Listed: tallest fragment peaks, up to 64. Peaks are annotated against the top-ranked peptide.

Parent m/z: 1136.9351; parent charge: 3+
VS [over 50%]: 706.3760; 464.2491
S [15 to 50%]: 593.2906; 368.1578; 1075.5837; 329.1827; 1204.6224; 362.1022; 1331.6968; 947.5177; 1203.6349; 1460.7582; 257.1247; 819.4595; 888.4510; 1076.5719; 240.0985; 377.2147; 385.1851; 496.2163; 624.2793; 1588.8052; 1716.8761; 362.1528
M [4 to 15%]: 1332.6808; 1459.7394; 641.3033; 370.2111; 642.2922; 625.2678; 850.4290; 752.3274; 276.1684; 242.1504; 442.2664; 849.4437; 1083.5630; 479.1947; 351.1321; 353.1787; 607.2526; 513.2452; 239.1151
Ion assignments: 242.1504 [internal LQ], 257.1247 [internal QQ], 276.1684 [y2], 329.1827 [b3], 370.2111 [internal QIQ], 377.2147 [y3], 385.1851 [internal QQQ], 442.2664 [b4], 464.2491 [y4], 513.2452 [internal QQQQ], 593.2906 [y5], 706.3760 [y6], 819.4595 [y7], 850.4290 [y14-NH3++], 947.5177 [y8], 1075.5837 [y9], 1204.6224 [y10], 1332.6808 [y11], 1460.7582 [y12], 1588.8052 [y13], 1716.8761 [y14]
First choice: SLQIQQQQQQQQLLQQQQQ[+0.9840]QQILESTTR
Conf.: outside chance, 35%
Next best: SLQIQQQQQQQQLLQQQ[+0.9840]QQQQILESTTR (outside chance, 20%); SLQIQQQQQQQQLLQQQQ[+0.9840]QQQILESTTR (outside chance, 15%); SLQIQQQQQQQQLLQQQQQQ[+0.9840]QILESTTR (outside chance, 15%); something else (outside chance, 15%)
Protein: PH domain-containing protein DDB_G0275795 (DDB_G0275795, Q1ZXL0)
Location: 85-112
Observed mass: 3407.783 Da

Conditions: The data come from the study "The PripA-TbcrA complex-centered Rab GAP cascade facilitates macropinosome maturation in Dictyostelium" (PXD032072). Sampled organism(s): Dictyostelium discoideum. The peptides result from digestion with trypsin. MS instrument: Q Exactive | fragmentation: HCD.